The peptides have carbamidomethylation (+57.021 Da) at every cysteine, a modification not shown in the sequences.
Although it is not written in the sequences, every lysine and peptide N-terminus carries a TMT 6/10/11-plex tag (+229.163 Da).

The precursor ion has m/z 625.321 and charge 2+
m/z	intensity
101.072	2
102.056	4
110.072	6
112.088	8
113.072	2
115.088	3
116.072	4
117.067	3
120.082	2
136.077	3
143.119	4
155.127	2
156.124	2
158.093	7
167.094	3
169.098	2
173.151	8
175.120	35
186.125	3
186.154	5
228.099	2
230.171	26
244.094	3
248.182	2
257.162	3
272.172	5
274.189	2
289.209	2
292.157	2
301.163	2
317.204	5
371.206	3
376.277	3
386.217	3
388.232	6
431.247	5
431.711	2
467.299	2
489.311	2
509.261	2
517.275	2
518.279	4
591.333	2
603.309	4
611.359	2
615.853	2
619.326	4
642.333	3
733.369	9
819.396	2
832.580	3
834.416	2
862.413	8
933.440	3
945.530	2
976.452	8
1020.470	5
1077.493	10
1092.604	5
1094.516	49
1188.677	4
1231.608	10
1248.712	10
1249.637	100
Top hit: SNSTNENVR (near certain)
Molecular formula: C46[13C]4H85N16[15N]O20
Explained intensity: 56%
Backbone bonds with an ion: 8 of 8
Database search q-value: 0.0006
Protein: DEAD-box ATP-dependent RNA helicase RhpA (rhlE2, Q0K875)
Protein positions: 252-260
Species: Cupriavidus necator
Observed mass: 1248.627 Da
Residues the ladder does not order: none
Fragment annotation:
101.072	2	?
102.056	4	imm E
110.072	6	?
112.088	8	imm R-NH3
113.072	2	?
115.088	3	?
116.072	4	?
117.067	3	?
120.082	2	?
136.077	3	?
143.119	4	?
155.127	2	?
156.124	2	?
158.093	7	y1-NH3
167.094	3	?
169.098	2	?
173.151	8	?
175.120	35	y1
186.125	3	?
186.154	5	?
228.099	2	?
230.171	26	intact tag
244.094	3	?
248.182	2	?
257.162	3	y2-NH3
272.172	5	?
274.189	2	y2
289.209	2	a1
292.157	2	?
301.163	2	?
317.204	5	b1
371.206	3	y3-NH3
376.277	3	?
386.217	3	?
388.232	6	y3
431.247	5	b2
431.711	2	?
467.299	2	?
489.311	2	?
509.261	2	?
517.275	2	y4
518.279	4	b3
591.333	2	a4
603.309	4	?
611.359	2	?
615.853	2	?
619.326	4	b4
642.333	3	?
733.369	9	b5
819.396	2	y7
832.580	3	?
834.416	2	a6
862.413	8	b6
933.440	3	y8
945.530	2	?
976.452	8	b7
1020.470	5	?
1077.493	10	?
1092.604	5	?
1094.516	49	?
1188.677	4	?
1231.608	10	?
1248.712	10	?
1249.637	100	p

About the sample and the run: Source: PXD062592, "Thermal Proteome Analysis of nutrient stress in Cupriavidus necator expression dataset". Organism(s): Cupriavidus necator H16. Recorded for this sample: strain: H16; material: cells. Peptides were produced with trypsin as the protease. These spectra were measured on Q Exactive. These are deconvoluted peaks, so an ion of higher charge, the precursor included, can appear at its 1+ m/z.